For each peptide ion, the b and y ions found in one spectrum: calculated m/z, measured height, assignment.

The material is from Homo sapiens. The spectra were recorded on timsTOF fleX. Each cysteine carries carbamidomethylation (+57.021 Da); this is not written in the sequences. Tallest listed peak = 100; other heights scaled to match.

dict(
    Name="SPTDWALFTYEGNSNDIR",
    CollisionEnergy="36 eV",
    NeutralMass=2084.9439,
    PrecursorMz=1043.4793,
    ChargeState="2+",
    moz=[401.167, 403.230, 517.273, 604.305, 658.283, 771.367, 775.369, 904.412, 918.436, 1019.483, 1067.475, 1168.523, 1315.591, 1428.675],
    y=[66, 69, 56, 62, 93, 100, 25, 52, 31, 71, 53, 33, 54, 69],
    annotation=["b4", "y3", "y4", "y5", "b6", "b7", "y7", "y8", "b8", "b9", "y9", "y10", "y11", "y12"]
)

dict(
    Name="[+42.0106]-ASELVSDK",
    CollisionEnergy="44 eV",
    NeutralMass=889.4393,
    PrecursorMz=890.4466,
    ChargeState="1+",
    moz=[330.130, 542.282, 561.324, 744.341, 777.399],
    y=[94, 17, 100, 85, 94],
    annotation=["b3", "b5", "y5", "b7", "y7"]
)

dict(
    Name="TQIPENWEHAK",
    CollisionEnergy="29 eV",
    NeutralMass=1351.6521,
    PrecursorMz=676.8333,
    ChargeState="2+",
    moz=[230.114, 343.198, 569.293, 1010.469, 1123.553],
    y=[70, 33, 77, 100, 54],
    annotation=["b2", "b3", "b5", "y8", "y9"]
)

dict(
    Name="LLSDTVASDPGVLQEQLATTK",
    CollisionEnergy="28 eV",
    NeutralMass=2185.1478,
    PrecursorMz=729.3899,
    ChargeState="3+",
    moz=[248.160, 314.207, 331.198, 349.208, 420.245, 459.748, 516.290, 530.282, 533.329, 565.824, 594.335, 629.350, 642.862, 661.388, 700.375, 700.388, 743.891, 779.410, 787.420, 790.430, 828.944, 902.447, 918.489, 980.497, 999.499, 1031.573, 1056.521, 1130.642, 1155.589, 1187.663, 1268.673, 1284.716, 1396.732],
    y=[49, 78, 59, 33, 16, 98, 79, 52, 28, 36, 53, 54, 44, 49, 100, 92, 54, 62, 41, 83, 54, 38, 59, 38, 33, 44, 39, 70, 60, 8, 35, 7, 8],
    annotation=["y2", "b3", "y6++", "y3", "y4", "y8++", "y9++", "b5", "y5", "y10++", "y11++", "b6", "y12++", "y6", "y13++", "b7", "y14++", "y15++", "b8", "y7", "y16++", "b9", "y8", "y19++", "b10", "y9", "b11", "y10", "b12", "y11", "b13", "y12", "b14"]
)

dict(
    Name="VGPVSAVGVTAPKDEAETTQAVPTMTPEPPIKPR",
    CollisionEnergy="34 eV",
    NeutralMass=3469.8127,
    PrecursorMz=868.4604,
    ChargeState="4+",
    moz=[353.218, 354.232, 440.250, 511.287, 610.356, 682.374, 707.456, 766.446, 767.427, 831.456, 867.493, 932.503, 933.552, 997.025, 1005.013],
    y=[49, 100, 47, 48, 56, 68, 47, 73, 54, 59, 37, 60, 58, 76, 64],
    annotation=["b4", "y6++", "b5", "b6", "b7", "y12++", "y6", "b9", "y14++", "y15++", "b10", "y17++", "y8", "y18++", "b21++"]
)

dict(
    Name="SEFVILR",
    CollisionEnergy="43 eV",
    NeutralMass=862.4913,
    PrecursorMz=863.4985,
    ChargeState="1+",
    moz=[364.150, 463.219, 576.303, 647.424, 776.466],
    y=[37, 71, 72, 100, 59],
    annotation=["b3", "b4", "b5", "y5", "y6"]
)